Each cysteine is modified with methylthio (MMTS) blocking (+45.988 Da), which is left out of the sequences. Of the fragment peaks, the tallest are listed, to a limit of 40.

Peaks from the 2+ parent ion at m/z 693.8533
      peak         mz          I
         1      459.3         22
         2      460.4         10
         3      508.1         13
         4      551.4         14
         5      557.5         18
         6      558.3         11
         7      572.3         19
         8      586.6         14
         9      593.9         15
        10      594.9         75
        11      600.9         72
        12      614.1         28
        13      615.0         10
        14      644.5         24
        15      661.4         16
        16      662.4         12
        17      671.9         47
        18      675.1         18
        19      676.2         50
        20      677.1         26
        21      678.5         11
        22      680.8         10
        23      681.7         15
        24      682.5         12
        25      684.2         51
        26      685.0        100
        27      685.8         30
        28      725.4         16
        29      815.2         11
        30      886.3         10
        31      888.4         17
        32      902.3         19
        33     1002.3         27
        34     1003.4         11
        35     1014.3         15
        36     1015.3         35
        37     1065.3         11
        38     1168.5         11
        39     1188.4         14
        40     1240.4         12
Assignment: ADVVNYHQALEK, almost certain
Cleavages seen: 6 of 11
Taxon: Bemisia tabaci
Residues whose order the peaks leave open: A1-D2, H7-E11
Marked peaks:
551.4  y9 2+
600.9  y10 2+
685.0  precursor-H2O 2+
725.4  y6
888.4  y7
1002.3  y8
1003.4  y8 isotope
1240.4  b11

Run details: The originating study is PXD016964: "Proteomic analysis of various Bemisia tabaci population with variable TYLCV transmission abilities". The sample analysed here came from Bemisia tabaci. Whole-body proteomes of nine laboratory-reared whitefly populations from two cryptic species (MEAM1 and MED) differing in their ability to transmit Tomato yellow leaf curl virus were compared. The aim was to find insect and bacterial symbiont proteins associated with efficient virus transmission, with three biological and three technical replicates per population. Experimental condition: material: whole adult insects; medium: cotton seedlings. Digestion was done with trypsin. The instrument was LTQ Orbitrap Velos. Fragment masses are of low resolution, good to about 0.5 m/z.